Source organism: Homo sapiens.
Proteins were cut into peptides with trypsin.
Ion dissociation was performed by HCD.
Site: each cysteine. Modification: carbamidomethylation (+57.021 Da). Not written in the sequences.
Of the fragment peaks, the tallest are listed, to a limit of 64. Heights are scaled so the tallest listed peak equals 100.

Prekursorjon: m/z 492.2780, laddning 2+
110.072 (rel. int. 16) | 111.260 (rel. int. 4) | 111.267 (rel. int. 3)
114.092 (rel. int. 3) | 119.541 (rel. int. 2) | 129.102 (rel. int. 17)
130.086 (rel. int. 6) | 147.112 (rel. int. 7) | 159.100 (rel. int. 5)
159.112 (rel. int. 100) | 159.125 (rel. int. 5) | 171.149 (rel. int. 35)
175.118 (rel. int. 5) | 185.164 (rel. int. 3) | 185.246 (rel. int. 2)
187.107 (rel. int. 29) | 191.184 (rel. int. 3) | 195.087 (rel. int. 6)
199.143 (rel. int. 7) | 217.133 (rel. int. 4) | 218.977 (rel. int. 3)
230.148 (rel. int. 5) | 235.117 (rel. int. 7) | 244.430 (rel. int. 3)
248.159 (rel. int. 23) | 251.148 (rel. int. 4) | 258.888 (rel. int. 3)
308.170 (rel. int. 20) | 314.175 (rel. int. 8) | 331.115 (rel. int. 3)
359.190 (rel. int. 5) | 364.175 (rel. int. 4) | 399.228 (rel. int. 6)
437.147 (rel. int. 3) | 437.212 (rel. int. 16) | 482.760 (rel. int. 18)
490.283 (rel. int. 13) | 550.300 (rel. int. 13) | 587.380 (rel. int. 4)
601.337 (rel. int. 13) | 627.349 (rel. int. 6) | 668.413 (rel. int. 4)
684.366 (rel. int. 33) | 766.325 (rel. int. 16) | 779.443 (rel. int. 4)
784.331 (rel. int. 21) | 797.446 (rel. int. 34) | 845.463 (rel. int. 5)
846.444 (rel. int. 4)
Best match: SVIGHLQ[Deamidated]TK
Match probability: 99%
Calculated mass: 982.5447 Da; Mass error: -3.4 ppm; Share of listed intensity explained: 64%; Protein's organism: Homo sapiens; Neutral mass: 982.541 Da
Fragment assignments: 110.072: H immonium, 129.102: y1-H2O, 130.086: y1-NH3, 147.112: y1, 159.112: a2, 187.107: b2, 195.087: internal-GH, 230.148: y2-H2O, 248.159: y2, 251.148: internal-HL, 308.170: internal-IGH, 314.175: y5(2+), 359.190: y3-H2O, 399.228: y7(2+), 437.212: internal-GHLQ[Deamidated], 490.283: y4, 627.349: y5, 684.366: y6, 779.443: y7-H2O, 797.446: y7